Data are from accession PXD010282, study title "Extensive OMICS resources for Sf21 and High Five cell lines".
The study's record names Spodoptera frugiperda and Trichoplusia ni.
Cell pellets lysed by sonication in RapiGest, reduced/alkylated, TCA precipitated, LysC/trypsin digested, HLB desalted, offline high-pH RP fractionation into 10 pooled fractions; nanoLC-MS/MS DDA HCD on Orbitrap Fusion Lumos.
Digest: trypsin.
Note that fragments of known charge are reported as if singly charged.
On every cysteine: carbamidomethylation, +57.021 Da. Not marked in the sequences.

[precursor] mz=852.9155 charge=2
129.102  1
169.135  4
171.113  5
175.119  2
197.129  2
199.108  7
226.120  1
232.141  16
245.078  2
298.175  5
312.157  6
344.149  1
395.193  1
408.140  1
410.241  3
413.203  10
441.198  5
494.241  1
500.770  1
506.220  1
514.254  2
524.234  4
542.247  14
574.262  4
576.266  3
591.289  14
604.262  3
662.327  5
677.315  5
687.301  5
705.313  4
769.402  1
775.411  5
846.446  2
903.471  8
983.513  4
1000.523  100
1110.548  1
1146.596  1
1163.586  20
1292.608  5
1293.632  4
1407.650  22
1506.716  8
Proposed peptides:
  TPVDEYPGALAPFN[+0.9840]GR	98%
Modifications: deamidation on N14
Calculated monoisotopic mass: 1703.8155 Da
Intensity explained: 93%
Backbone bonds with an ion: 13 of 15
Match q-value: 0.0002
Fragment annotation:
* 169.135 = int. PV-CO
* 171.113 = a2
* 175.119 = y1
* 197.129 = int. PV
* 199.108 = b2
* 226.120 = int. PGA
* 232.141 = y2
* 245.078 = int. DE
* 298.175 = b3
* 312.157 = int. PVD
* 344.149 = int. VDE
* 395.193 = b4-H2O
* 408.140 = int. DEY
* 410.241 = int. PGALA
* 413.203 = b4
* 441.198 = int. PVDE
* 494.241 = y4
* 500.770 = y10 2+
* 514.254 = a5
* 524.234 = b5-H2O
* 542.247 = b5
* 574.262 = y5-NH3
* 591.289 = y5
* 604.262 = int. PVDEY
* 662.327 = y6
* 677.315 = a6
* 687.301 = b6-H2O
* 705.313 = b6
* 775.411 = y7
* 846.446 = y8
* 903.471 = y9
* 1000.523 = y10
* 1163.586 = y11
* 1407.650 = y13
* 1506.716 = y14